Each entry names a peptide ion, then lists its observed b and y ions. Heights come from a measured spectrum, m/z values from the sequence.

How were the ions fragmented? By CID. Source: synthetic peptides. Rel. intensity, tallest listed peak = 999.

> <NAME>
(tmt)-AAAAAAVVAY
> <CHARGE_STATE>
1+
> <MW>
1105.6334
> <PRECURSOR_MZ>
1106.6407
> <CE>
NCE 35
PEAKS
372.244 (rel. 70) b2
443.282 (rel. 150) b3
514.319 (rel. 240) b4
585.356 (rel. 380) b5
656.393 (rel. 689) b6
735.404 (rel. 30) y8
755.461 (rel. 999) b7
854.530 (rel. 719) b8
925.567 (rel. 480) b9

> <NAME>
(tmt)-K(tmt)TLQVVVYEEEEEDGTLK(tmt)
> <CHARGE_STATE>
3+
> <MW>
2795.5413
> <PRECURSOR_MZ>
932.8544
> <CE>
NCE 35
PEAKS
344.742 (rel. 21) b2^2+
376.276 (rel. 291) y1
401.284 (rel. 42) b3^2+
465.313 (rel. 219) b4^2+
489.360 (rel. 198) y2
514.847 (rel. 239) b5^2+
564.381 (rel. 541) b6^2+
575.295 (rel. 104) y8^2+
587.428 (rel. 42) b1
590.407 (rel. 104) y3
613.915 (rel. 500) b7^2+
647.429 (rel. 437) y4
688.476 (rel. 31) b2
695.447 (rel. 302) b8^2+
704.338 (rel. 21) y10^2+
759.968 (rel. 510) b9^2+
762.456 (rel. 354) y5
785.870 (rel. 31) y11^2+
801.560 (rel. 73) b3
824.490 (rel. 489) b10^2+
835.404 (rel. 10) y12^2+
884.938 (rel. 10) y13^2+
889.011 (rel. 572) b11^2+
891.498 (rel. 323) y6
953.532 (rel. 562) b12^2+
1018.054 (rel. 718) b13^2+
1020.541 (rel. 219) y7
1028.687 (rel. 83) b5
1075.567 (rel. 999) b14^2+
1104.078 (rel. 156) b15^2+
1105.568 (rel. 10) y17^2+
1127.755 (rel. 114) b6
1149.584 (rel. 156) y8
1154.602 (rel. 489) b16^2+
1211.144 (rel. 468) b17^2+
1226.824 (rel. 156) b7
1278.626 (rel. 135) y9
1389.887 (rel. 83) b8
1407.669 (rel. 73) y10
1518.930 (rel. 31) b9
1570.732 (rel. 83) y11
1647.972 (rel. 21) b10
1669.801 (rel. 42) y12

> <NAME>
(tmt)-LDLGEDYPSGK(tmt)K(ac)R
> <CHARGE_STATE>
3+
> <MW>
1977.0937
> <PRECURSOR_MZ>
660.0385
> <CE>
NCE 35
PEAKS
343.254 (rel. 40) b1
380.256 (rel. 20) y4^2+
423.772 (rel. 70) y5^2+
458.281 (rel. 220) b2
472.298 (rel. 70) y6^2+
553.830 (rel. 999) y7^2+
571.365 (rel. 50) b3
611.343 (rel. 60) y8^2+
628.387 (rel. 150) b4
704.375 (rel. 50) y10^2+
757.429 (rel. 80) b5
759.504 (rel. 20) y4
760.917 (rel. 200) y11^2+
817.445 (rel. 20) b11^2+
818.431 (rel. 110) y12^2+
846.536 (rel. 20) y5
872.456 (rel. 979) b6
902.498 (rel. 110) b12^2+
943.589 (rel. 60) y6
1035.520 (rel. 50) b7
1106.652 (rel. 20) y7